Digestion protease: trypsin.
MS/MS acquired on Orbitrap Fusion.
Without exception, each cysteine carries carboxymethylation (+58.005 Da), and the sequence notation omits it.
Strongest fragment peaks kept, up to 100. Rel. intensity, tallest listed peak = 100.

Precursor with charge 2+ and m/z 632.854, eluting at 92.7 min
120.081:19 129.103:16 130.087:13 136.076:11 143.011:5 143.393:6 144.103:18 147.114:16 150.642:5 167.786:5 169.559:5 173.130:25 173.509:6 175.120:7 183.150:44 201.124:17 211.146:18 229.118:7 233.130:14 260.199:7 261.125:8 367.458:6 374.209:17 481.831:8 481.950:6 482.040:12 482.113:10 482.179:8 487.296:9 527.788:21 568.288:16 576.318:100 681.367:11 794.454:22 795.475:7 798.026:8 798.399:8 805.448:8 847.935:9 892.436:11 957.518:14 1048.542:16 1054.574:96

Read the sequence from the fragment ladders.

Neutral precursor mass: 1263.693 Da, from m/z 632.854 at charge 2+.

y series, C-terminal residue first, counted from water plus a proton (19.018):
y1 147.114: +128.096 = K
y2 260.199: +113.085 = L/I
y4 568.288: +308.089 = a gap that may be C(+58.01) + F (this step gives no order)
y5 681.367: +113.079 = L/I
y6 794.454: +113.087 = L/I
y7 957.518: +163.064 = Y
y8 1054.574: +97.056 = P
Spacing between the final y ion and MH+: 210.13 = a gap that may be L/I + P (this step gives no order)

Result: [210.13 Da]PYLL[308.089 Da]LK, incomplete where a mass is shown. L stands for leucine or isoleucine, which have the same mass.

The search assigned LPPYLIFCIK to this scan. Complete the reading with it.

LP accounts for the 210.13 gap (calc. 210.137).
FC(cm) accounts for the 308.089 gap (calc. 308.083).
Calculated mass 1263.694 Da; observed 1263.693 Da.

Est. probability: 99%
Peaks accounted for:
  120.081 Imm-F
  129.103 y1-H2O
  130.087 y1-NH3
  136.076 Imm-Y
  147.114 y1
  183.150 a2
  211.146 b2
  233.130 internal PY-CO
  260.199 y2
  261.125 internal PY
  374.209 internal PYL
  487.296 internal PYLI
  527.788 y8++
  568.288 y4
  576.318 y9++
  681.367 y5
  794.454 y6
  957.518 y7
  1054.574 y8